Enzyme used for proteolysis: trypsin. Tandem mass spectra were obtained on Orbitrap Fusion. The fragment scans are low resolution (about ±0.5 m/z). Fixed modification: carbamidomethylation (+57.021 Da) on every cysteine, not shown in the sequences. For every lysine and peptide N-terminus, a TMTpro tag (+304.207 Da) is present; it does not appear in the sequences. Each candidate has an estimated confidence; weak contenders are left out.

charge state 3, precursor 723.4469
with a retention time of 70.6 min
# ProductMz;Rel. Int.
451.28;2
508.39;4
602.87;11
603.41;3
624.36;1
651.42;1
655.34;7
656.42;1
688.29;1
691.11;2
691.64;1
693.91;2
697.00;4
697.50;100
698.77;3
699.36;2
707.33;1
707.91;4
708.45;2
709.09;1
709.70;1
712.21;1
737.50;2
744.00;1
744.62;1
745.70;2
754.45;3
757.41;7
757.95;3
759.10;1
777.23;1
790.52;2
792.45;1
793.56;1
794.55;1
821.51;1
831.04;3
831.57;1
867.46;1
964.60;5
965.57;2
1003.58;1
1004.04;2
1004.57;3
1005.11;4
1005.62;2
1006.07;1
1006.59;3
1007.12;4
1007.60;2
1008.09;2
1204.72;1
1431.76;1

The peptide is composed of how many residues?
Residue count: 12.

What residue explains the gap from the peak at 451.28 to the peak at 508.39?
The difference is 57.11, which corresponds to glycine (G), residue mass 57.02.

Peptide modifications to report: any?
No, nothing to report.

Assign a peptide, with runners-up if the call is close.
KPSPGEPLVFGK
Reliability: 99%

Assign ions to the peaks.
451.28 y1, 508.39 y2, 602.87 b6^2+, 655.34 y3, 656.42 y3 iso1, 737.50 b1, 754.45 y4, 757.41 b9^2+, 831.04 b10^2+, 964.60 y6, 965.57 y6 iso1, 1204.72 b6, 1431.76 y11

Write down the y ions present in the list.
y1, y2, y3, y4, y6 and y11.

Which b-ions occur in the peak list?
b1, b6, b9 and b10.

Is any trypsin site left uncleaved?
No missed cleavages.

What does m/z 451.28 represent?
Ion: y1. m/z: 451.28. Corresponds to the last residue (K), charge 1+.